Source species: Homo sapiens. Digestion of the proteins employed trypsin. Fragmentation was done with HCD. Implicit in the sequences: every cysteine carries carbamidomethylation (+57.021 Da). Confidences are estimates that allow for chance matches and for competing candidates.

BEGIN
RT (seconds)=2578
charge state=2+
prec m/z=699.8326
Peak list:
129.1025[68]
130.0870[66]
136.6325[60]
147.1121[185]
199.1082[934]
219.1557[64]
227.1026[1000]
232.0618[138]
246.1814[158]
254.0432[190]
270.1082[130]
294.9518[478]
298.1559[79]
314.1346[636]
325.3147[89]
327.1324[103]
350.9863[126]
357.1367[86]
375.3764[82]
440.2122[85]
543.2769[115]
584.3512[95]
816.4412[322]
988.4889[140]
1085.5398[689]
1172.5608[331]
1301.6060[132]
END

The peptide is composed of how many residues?
It contains 12 residues.

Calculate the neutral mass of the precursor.
1397.651 Da, where the mass equals 2 times (m/z − 1.00728).

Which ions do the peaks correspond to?
  147.1121 y1
  246.1814 y2
  816.4412 y6
  988.4889 y8
  1085.5398 y9
  543.2769 y9 2+
  1172.5608 y10
  1301.6060 y11
  227.1026 b2
  314.1346 b3
  129.1025 y1-H2O
  130.0870 y1-NH3
  199.1082 a2
  270.1082 internal PGD
  327.1324 internal YY

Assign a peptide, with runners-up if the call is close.
PESPGDYYLMVK [99%]

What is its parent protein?
Exonuclease 3'-5' domain-containing protein 2 (EXD2, Q9NVH0), residues 405 to 416.

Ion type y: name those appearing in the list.
y1, y2, y6, y8, y9, y10 and y11.

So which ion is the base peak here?
For m/z 227.1026, the assignment is b2: the first 2 residues (PE), charge 1+.

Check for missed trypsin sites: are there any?
No site was missed.